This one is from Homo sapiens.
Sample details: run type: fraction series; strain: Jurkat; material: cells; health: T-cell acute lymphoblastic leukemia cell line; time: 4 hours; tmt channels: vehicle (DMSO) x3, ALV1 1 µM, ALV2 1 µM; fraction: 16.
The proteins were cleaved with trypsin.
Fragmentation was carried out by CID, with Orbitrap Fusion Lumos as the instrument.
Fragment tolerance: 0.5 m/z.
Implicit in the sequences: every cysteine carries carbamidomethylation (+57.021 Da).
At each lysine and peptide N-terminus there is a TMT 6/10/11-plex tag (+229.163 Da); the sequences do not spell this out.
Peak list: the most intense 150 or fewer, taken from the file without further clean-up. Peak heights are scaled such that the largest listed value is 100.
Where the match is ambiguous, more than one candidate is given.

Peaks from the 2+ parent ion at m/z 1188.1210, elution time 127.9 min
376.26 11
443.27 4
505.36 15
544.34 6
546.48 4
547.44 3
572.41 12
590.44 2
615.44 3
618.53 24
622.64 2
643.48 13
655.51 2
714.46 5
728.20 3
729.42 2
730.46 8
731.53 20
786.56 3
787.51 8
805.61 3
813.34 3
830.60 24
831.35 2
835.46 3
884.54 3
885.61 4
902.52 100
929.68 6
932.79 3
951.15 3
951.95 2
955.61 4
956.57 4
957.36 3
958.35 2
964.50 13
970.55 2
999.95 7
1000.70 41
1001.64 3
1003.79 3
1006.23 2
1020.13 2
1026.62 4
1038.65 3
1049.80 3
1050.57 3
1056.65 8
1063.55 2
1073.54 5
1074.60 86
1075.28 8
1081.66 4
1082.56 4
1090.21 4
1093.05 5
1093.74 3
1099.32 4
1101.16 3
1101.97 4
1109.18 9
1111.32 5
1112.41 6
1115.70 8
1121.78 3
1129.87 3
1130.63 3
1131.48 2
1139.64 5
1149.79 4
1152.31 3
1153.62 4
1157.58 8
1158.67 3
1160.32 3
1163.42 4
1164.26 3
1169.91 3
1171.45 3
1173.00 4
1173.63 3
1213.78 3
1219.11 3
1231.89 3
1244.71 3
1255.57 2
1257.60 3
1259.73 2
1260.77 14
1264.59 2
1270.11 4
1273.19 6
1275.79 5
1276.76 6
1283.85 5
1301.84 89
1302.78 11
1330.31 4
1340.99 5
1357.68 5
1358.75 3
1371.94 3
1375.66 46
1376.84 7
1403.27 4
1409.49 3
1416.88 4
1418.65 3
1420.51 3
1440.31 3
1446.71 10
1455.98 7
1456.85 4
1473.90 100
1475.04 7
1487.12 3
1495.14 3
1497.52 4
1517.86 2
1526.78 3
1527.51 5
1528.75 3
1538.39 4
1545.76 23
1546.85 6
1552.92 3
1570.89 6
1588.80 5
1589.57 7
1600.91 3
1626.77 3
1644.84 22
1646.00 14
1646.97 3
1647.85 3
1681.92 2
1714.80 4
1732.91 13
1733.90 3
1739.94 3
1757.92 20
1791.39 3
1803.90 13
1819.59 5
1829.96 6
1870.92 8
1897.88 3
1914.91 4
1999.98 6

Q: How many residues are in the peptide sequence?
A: It contains 19 residues.

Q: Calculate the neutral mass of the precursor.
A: Neutral mass: 2374.227 Da; formula: (m/z − 1.00728) × 2.

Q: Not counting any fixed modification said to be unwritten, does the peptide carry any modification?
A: The answer is no.

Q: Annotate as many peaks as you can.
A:
376.26: y1 +K
505.36: y2 +E
618.53: y3 +L
731.53: y4 +I
830.60: y5 +V
929.68: y6 +V
1000.70: y7 +A
1115.70: y8 +D
1244.71: y9 +E
1301.84: y10 +G
1416.88: y11 +D
1473.90: y12 +G
1732.91: y15 +SGD
1803.90: y16 +A
443.27: b2 +VN
572.41: b3 +E
643.48: b4 +A
730.46: b5 +S
787.51: b6 +G
902.52: b7 +D
1074.60: b9 +GD
1260.77: b11 +GE
1375.66: b12 +D
1446.71: b13 +A
1545.76: b14 +V
1644.84: b15 +V
1757.92: b16 +I
1870.92: b17 +L
1999.98: b18 +E
1283.85: y10-H2O
1570.89: y13-H2O
884.54: b7-H2O
1056.65: b9-H2O
1357.68: b12-H2O
1626.77: b15-H2O
1739.94: b16-H2O
544.34: a3
615.44: a4
1001.64: y7 13C
1302.78: y10 13C
1358.75: b12-H2O 13C
1376.84: b12 13C
1475.04: y12 13C
1546.85: b14 13C
1733.90: y15 13C

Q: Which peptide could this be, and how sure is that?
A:
1. VNEASGDGDGEDAVVILEK: firm

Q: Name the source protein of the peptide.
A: m7GpppX diphosphatase (DCPS, Q96C86), residues 68 to 86.

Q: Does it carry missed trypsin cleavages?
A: There are none.

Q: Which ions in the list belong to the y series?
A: y1, y2, y3, y4, y5, y6, y7, y8, y9, y10, y11, y12, y15 and y16.